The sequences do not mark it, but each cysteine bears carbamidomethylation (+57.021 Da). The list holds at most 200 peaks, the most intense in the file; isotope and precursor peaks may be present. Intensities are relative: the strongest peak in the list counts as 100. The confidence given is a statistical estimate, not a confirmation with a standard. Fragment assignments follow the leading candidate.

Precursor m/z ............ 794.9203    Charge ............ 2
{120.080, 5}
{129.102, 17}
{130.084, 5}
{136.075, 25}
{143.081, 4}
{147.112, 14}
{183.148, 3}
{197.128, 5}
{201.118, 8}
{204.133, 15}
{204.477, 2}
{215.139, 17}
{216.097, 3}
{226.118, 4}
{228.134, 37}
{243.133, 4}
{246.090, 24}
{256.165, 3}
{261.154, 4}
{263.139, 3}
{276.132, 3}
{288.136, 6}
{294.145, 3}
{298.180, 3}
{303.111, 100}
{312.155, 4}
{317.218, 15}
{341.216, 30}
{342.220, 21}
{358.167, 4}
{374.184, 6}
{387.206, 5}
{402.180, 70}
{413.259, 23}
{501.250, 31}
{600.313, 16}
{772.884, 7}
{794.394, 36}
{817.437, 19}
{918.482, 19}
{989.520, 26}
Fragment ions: 303.111 is b3; 402.180 is b4; 501.250 is b5; 989.520 is y10; 246.090 is b2; 918.482 is y9; 817.437 is y8; 215.139 is internal-EI-CO; 129.102 is y1-H2O; 600.313 is b6; 204.133 is y2; 317.218 is y3; 147.112 is y1; 374.184 is a4; 288.136 is internal-MGV; 387.206 is internal-MGVV; 130.084 is y1-NH3; 243.133 is internal-EI; 256.165 is internal-GVV; 216.097 is internal-NT
Rank 1: (carb)-AMGVVVATGVNTEIGK (fairly confident, 90%)
PTMs: carbamylation on the N-terminus | Elemental formula: C67H117N19O23S | Calculated monoisotopic mass: 1587.8290 Da | Mass error: -1.9 ppm | Cleavages seen: 10 of 15 | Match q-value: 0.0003

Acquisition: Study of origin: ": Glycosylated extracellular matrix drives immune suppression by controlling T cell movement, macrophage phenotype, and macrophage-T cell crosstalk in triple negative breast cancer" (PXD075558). This one is from Homo sapiens. The proteins were cleaved with trypsin. The data come from Q Exactive.